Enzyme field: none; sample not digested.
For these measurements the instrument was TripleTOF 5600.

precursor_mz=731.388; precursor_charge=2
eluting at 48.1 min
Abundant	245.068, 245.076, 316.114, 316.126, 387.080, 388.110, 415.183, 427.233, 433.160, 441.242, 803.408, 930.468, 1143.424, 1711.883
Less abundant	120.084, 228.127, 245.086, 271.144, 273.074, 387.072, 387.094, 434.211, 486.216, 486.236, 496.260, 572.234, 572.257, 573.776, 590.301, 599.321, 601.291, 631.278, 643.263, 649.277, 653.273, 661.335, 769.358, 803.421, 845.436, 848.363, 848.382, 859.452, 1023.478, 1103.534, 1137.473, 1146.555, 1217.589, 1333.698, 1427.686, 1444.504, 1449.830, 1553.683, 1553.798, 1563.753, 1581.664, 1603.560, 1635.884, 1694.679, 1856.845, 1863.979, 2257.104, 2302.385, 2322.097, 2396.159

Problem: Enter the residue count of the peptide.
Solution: It has 15 residues.

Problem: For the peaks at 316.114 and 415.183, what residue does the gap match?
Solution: The spacing comes out at 99.069. That corresponds to valine (V), residue mass 99.068.

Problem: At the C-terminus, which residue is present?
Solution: Leucine or isoleucine, L/I.

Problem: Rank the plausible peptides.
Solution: DEAVAYGAAVQAAIL
Chance of being right: 0.99
Alternatives: none

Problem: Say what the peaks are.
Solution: b3 316.114 | b2 245.076 | b4 415.183 | b5 486.216 | b12 1146.555 | b13 1217.589 | b6-H2O 631.278 | b6 649.277 | b9 848.382